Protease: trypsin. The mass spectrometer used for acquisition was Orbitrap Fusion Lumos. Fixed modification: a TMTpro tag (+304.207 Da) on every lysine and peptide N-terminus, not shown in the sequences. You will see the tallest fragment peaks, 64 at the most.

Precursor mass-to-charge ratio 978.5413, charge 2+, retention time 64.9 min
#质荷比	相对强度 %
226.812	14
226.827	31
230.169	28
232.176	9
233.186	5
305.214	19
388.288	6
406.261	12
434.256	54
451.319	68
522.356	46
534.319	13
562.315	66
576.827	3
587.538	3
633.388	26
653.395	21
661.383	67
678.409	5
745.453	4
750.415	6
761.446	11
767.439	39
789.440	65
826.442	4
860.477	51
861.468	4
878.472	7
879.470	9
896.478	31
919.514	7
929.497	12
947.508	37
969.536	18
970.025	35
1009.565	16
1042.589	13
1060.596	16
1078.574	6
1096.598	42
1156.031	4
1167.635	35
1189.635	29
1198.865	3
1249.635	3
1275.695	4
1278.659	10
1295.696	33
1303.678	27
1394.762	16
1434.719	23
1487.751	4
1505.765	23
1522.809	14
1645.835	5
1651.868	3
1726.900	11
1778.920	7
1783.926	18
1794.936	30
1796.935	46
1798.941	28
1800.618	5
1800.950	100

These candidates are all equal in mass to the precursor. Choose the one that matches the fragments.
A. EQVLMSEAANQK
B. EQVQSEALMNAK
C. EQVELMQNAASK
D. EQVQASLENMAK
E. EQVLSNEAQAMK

D: EQVQASLENMAK.

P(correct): 0.99
Assignments: 305.21: whole tag, 406.26: a1, 434.26: b1, 451.32: y1, 522.36: y2, 534.32: a2, 562.32: b2, 633.39: a3, 653.40: y3, 661.38: b3, 750.42: y4-NH3, 761.45: a4, 767.44: y4, 789.44: b4, 860.48: b5, 878.47: y5-H2O, 896.48: y5, 919.51: a6, 929.50: b6-H2O, 947.51: b6, 969.54: parent-H2O^2, 970.03: parent-NH3^2, 1009.57: y6, 1042.59: b7-H2O, 1060.60: b7, 1096.60: y7, 1167.64: y8, 1189.64: b8, 1278.66: y9-NH3, 1295.70: y9, 1303.68: b9, 1394.76: y10, 1434.72: b10, 1487.75: b11-H2O, 1505.77: b11, 1522.81: y11